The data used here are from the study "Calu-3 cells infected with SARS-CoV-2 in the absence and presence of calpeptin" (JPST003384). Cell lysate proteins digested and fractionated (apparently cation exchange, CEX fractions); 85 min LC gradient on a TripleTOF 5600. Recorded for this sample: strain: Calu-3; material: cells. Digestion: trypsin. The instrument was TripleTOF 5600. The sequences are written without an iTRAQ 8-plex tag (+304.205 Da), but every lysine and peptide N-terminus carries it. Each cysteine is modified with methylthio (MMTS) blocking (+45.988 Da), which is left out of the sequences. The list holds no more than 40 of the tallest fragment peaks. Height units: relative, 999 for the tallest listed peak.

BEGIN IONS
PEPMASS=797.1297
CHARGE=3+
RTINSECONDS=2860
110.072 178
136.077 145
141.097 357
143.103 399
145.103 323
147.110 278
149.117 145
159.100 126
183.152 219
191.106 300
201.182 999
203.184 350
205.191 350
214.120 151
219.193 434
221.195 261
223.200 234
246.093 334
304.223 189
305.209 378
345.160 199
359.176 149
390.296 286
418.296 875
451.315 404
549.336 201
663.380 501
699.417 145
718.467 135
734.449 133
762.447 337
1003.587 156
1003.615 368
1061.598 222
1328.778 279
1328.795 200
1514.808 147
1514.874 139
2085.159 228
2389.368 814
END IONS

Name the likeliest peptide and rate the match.
IMNVIGEPIDERGPIK
Reliability: confident, 99%

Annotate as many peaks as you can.
- int(MNV), 345.16
- a1, 390.30
- b1, 418.30
- y1, 451.32
- b2, 549.34
- b3, 663.38
- y4, 718.47
- a4, 734.45
- b4, 762.45
- y6, 1003.62
- b7, 1061.60
- y9, 1328.78
- p, 2389.37